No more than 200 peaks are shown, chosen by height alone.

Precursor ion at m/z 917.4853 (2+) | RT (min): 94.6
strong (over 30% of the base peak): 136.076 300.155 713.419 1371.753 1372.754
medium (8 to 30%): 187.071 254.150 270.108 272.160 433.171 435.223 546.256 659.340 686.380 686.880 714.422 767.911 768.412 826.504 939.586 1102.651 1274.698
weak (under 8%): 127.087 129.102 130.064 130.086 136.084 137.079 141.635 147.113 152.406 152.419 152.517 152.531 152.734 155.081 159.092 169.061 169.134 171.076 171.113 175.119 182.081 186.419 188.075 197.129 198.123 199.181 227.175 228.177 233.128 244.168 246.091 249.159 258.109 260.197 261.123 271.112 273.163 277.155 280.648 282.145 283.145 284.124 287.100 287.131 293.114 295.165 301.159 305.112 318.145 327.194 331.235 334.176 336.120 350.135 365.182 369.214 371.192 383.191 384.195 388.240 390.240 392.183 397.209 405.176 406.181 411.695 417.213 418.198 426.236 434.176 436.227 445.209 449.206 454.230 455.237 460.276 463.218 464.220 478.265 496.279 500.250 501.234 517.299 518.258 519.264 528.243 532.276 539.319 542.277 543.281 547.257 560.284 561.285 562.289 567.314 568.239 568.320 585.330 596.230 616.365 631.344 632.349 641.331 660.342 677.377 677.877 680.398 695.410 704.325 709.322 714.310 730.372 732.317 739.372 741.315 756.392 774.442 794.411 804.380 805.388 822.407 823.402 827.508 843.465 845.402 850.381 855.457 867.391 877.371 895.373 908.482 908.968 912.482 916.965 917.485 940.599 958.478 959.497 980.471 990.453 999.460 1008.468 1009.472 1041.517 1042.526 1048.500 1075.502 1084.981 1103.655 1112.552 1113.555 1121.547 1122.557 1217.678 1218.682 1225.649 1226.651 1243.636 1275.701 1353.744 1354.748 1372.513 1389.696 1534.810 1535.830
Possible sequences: {"EGLYPGDYLIPVGEALK": "near certain"}
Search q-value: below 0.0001
Protein: Arginine--tRNA ligase (argS, A1B373)
Location: 198-214
Observed mass: 1832.956 Da
Ion assignments: internal-PG-28 = 127.087, y1-18 = 129.102, y1-17 = 130.086, immonium Y = 136.076, immonium Y 13C = 137.079, y1 = 147.113, internal-PG = 155.081, b2-18 = 169.061, internal-PV-28 = 169.134, internal-GL = 171.113, b2 = 187.071, b2 13C = 188.075, internal-PV = 197.129, internal-LI-28 = 199.181, internal-LI = 227.175, internal-LI 13C = 228.177, internal-YP-28 = 233.128, internal-LY-28 = 249.159, internal-PVG = 254.150, internal-GEA = 258.109, y2 = 260.197, internal-YP = 261.123, internal-PGD = 270.108, internal-PGD 13C = 271.112, a3 = 272.160, a3 13C = 273.163, internal-LY = 277.155, b3-18 = 282.145, b3-18 13C = 283.145, b3 = 300.155, b3 13C = 301.159, internal-YPG = 318.145, y3 = 331.235, internal-GLY = 334.176, internal-GDY = 336.120, internal-GEAL = 371.192, internal-PVGE = 383.191, internal-PVGE 13C = 384.195, internal-YLI = 390.240, internal-DYL = 392.183, internal-YPGD = 433.171, internal-YPGD 13C = 434.176, a4 = 435.223, a4 13C = 436.227, b4-18 = 445.209, internal-GDYL = 449.206, internal-PVGEA = 454.230, internal-PVGEA 13C = 455.237, y4 = 460.276, b4 = 463.218, b4 13C = 464.220, y5 = 517.299, internal-PGDYL = 546.256, internal-PGDYL 13C = 547.257, internal-PVGEAL = 567.314, internal-PVGEAL 13C = 568.320, y6 = 616.365, internal-PGDYLI = 659.340, internal-PGDYLI 13C = 660.342, y13-18^2 = 677.377, y13-18^2 13C = 677.877, y13^2 = 686.380, y13^2 13C = 686.880, y7-18 = 695.410, a7 = 704.325, y7 = 713.419, b7-18 = 714.310, y7 13C = 714.422, b7 = 732.317, y14^2 = 767.911, y14^2 13C = 768.412, y8 = 826.504, y8 13C = 827.508, b8-18 = 877.371, p-18^2 = 908.482, p-17^2 = 908.968, p^2 = 917.485, y9 = 939.586, a9 = 980.471, b9-18 = 990.453, b9 = 1008.468, b9 13C = 1009.472, y10 = 1102.651, y10 13C = 1103.655, b10 = 1121.547, b10 13C = 1122.557, y11 = 1217.678, y11 13C = 1218.682, y12 = 1274.698, y12 13C = 1275.701, y13-18 = 1353.744, y13-18 13C = 1354.748, y13 = 1371.753, y13 13C = 1372.754, y14 = 1534.810

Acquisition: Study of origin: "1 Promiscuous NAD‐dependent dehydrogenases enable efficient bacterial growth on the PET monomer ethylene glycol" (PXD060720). organism=Paracoccus denitrificans SD1. Conditions of this sample: material: cells. Enzyme used for proteolysis: trypsin. The fragmentation method was HCD, and the measurements were made on Orbitrap Exploris 480.